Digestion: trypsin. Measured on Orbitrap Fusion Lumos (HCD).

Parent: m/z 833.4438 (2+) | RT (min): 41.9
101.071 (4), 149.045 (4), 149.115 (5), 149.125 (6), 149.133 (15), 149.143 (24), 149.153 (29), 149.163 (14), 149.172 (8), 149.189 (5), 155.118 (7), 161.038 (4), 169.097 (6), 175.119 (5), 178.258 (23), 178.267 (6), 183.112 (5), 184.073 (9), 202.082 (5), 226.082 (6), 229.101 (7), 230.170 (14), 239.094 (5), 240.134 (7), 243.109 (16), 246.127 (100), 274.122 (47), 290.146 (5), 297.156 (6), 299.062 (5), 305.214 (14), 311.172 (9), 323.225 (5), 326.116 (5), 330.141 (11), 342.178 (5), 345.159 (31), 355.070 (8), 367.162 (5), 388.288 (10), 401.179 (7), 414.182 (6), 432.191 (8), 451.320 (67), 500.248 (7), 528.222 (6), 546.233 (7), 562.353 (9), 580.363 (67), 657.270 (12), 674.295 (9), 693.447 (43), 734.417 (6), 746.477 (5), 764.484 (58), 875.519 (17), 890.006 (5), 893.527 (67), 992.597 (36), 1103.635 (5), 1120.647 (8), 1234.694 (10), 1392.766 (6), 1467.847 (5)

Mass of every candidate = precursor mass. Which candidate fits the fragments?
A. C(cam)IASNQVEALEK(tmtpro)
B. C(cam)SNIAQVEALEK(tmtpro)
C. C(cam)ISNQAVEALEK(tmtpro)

Answer: A

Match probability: 99%
Annotated peaks: 451.320: y1+; 580.363: y2+; 693.447: y3+; 764.484: y4+; 893.527: y5+; 992.597: y6+; 1120.647: y7+; 1234.694: y8+; 1392.766: y10+; 274.122: b2+; 345.159: b3+; 432.191: b4+; 546.233: b5+; 674.295: b6+; 562.353: y2-H2O+; 746.477: y4-H2O+; 875.519: y5-H2O+; 1103.635: y7-NH3+; 414.182: b4-H2O+; 528.222: b5-H2O+; 657.270: b6-NH3+; 246.127: a2+; 184.073: int SN-H2O; 202.082: int SN; 243.109: int NQ; 330.141: int SNQ; 342.178: int NQV; 401.179: int ASNQ; 101.071: immonium Q; 305.214: tag ion